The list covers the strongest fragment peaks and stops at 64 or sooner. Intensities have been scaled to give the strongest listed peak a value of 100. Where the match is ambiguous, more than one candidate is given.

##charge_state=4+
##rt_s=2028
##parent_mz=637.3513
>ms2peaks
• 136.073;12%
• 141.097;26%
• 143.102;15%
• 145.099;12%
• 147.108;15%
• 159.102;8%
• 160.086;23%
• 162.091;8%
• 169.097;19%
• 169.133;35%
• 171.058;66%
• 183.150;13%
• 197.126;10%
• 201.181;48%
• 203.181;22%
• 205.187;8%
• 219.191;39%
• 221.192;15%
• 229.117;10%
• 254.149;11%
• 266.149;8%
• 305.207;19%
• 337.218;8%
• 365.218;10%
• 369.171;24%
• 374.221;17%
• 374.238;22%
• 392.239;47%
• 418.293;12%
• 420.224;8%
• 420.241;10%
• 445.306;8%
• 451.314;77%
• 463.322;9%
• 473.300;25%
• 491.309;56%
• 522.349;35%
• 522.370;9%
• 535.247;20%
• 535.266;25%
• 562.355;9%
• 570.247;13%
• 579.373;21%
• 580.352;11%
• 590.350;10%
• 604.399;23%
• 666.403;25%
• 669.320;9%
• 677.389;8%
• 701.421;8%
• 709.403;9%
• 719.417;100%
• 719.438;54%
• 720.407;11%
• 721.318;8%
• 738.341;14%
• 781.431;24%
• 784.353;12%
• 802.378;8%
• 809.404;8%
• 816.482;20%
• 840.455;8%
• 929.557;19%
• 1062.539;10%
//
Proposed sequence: (+304.21)-SVIDPIPAPVGDSNVDSGAK(+304.21)
Estimated confidence: 99%
Modifications: an iTRAQ 8-plex tag on the N-terminus and an iTRAQ 8-plex tag on K20 | Chemical formula: C97[13C]14H184N28[15N]2O37 | Intensity explained: 43% | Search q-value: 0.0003 | Protein match: Serine/threonine-protein kinase PAK 2 (Pak2, Q8CIN4) | Protein positions: 197-216
Ions assigned: 254.149 is int. PVG, 266.149 is int. PAP, 365.218 is int. PAPV, 369.171 is int. PVGD, 392.239 is b1, 451.314 is y1, 463.322 is a2, 473.300 is b2-18, 491.309 is b2, 522.349 is y2, 562.355 is y3-17, 570.247 is int. PVGDSN, 579.373 is y3, 604.399 is b3, 666.403 is y4, 719.417 is b4, 781.431 is y5, 809.404 is y14^2+, 816.482 is b5, 929.557 is b6

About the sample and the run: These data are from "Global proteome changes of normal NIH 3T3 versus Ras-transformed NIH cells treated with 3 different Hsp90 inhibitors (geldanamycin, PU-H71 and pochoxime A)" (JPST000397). Sample: Mus musculus. Conditions of this sample: material: cultured fibroblast cells; time: 24 h treatment; medium: DMEM with 10% fetal bovine serum; mixed in run: normal NIH-3T3 and Ras-transformed NIH-3T3 cells treated with vehicle (DMSO), geldanamycin, PU-H71 or pochoxime A. Cleavage enzyme: trypsin. Instrument of acquisition: TripleTOF 5600.